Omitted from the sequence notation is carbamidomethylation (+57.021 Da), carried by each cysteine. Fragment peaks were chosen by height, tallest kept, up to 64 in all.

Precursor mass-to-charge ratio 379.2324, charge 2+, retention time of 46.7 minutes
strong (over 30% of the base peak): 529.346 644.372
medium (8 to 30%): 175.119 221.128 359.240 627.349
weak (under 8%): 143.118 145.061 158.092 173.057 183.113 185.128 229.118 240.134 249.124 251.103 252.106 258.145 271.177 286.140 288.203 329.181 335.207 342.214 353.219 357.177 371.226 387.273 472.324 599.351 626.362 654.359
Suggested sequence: LDGALLR
P(correct): 0.85
Close rivals: LDVAALR, probability 0.05
Modified residues: none
Formula: C33H60N10O10
Share of listed intensity explained: 77%
Bond coverage: 6 of 6
Observed mass: 756.450 Da
Stretches of unproven order: none
Annotation for the leading candidate: 175.119: y1, 288.203: y2, 472.324: y4, 529.346: y5, 644.372: y6, 229.118: b2, 286.140: b3, 357.177: b4, 158.092: y1-NH3, 271.177: y2-NH3, 626.362: y6-H2O, 627.349: y6-NH3, 258.145: a3, 329.181: a4, 145.061: DG-CO internal, 173.057: DG internal, 185.128: AL internal

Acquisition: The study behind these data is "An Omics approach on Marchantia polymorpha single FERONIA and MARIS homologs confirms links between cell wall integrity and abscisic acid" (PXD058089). Sample source (organism): Marchantia polymorpha. Recorded for this sample: run type: fraction series; material: thallus with rhizoids; pooled conditions: Tak-1, Tak-2, Mpfer-1, Mpmri-1; extract: strong cation exchange fractionation; fraction: SCX fraction 5. Digestion was done with trypsin. Spectra from Q Exactive Plus, fragmentation method HCD.